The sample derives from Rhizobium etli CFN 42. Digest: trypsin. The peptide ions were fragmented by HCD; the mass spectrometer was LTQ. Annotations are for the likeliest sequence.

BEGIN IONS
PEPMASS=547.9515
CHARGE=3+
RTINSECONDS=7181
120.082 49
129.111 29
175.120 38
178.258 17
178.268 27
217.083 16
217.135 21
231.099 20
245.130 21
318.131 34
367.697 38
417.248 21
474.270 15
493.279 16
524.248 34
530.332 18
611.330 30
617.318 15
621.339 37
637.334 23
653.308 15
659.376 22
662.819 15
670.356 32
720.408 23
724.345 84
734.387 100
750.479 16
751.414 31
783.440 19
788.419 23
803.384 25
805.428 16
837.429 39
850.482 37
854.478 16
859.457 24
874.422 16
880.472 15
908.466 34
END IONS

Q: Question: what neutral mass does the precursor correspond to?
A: Evaluating 3 × (m/z − 1.00728) gives 1640.833 Da.

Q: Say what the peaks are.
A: 734.387 -> y6; 724.345 -> b6; 120.082 -> imm(F); 837.429 -> b7; 367.697 -> y6^2; 175.120 -> y1; 524.248 -> y4; 908.466 -> b8; 637.334 -> y5; 805.428 -> y7; 880.472 -> a8; 653.308 -> b5

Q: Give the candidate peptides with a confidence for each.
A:
1. RFYDAALAPLGYER: confident, 99%

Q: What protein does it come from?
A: Probable lactoylglutathione lyase protein (RHE_CH01266, Q2KAR5), residues 17 to 30.

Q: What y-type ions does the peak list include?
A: y1, y4, y5, y6 and y7.

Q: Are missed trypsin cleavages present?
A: After R1; 1 in total.

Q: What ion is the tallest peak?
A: The ion y6 accounts for m/z 734.387: the last 6 residues (PLGYER), charge 1+.